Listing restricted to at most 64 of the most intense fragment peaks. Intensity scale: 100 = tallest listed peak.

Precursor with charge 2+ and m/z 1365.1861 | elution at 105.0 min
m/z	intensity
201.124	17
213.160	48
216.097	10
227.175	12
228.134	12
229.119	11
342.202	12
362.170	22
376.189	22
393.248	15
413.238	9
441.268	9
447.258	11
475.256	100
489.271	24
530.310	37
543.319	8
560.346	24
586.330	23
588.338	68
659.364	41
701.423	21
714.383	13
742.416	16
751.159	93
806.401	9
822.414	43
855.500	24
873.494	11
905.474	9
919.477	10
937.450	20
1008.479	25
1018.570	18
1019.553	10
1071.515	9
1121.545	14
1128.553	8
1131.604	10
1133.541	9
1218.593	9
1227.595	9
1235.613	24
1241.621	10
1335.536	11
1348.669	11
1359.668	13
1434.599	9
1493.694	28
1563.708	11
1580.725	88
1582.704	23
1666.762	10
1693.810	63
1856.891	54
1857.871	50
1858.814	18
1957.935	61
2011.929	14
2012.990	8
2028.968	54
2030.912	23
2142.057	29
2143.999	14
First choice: IVFDILATYLSEENLADYEHFVK
Assignment confidence: near certain, 99%
Modified residues: none
Monoisotopic mass: 2728.3636 Da
Mass error: -2.2 ppm
Matched intensity: 71%
Bonds covered: 17 of 22
Species: Mus musculus
Order not fixed by the main ion series: I1-V2, F3-D4, F21-K23
Marked peaks: {"201.124": "int(LS)", "213.160": "b2", "227.175": "int(IL)", "228.134": "int(NL)", "229.119": "int(DI)", "342.202": "int(DIL)", "362.170": "int(VFD)", "376.189": "int(FDI)", "393.248": "y3", "413.238": "int(DILA)", "447.258": "a4", "475.256": "b4", "489.271": "int(FDIL)", "530.310": "y4", "560.346": "a5", "588.338": "b5", "659.364": "y5", "701.423": "b6", "822.414": "y6", "855.500": "b8-H2O", "873.494": "b8", "937.450": "y7", "1008.479": "y8", "1018.570": "b9-H2O", "1071.515": "y18++", "1121.545": "y9", "1218.593": "y10-NH3", "1235.613": "y10", "1493.694": "y12", "1563.708": "y13-NH3", "1580.725": "y13", "1693.810": "y14", "1856.891": "y15", "1957.935": "y16", "2011.929": "y17-NH3", "2028.968": "y17", "2142.057": "y18"}

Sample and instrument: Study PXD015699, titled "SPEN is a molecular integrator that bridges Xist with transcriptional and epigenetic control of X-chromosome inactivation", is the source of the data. This one is from Mus musculus. Conditions of this sample: material: nuclear extract; extract: GFP-trap immunoprecipitate. Proteolysis was carried out with trypsin. Spectra were acquired by HCD fragmentation; the instrument was Q Exactive HF-X.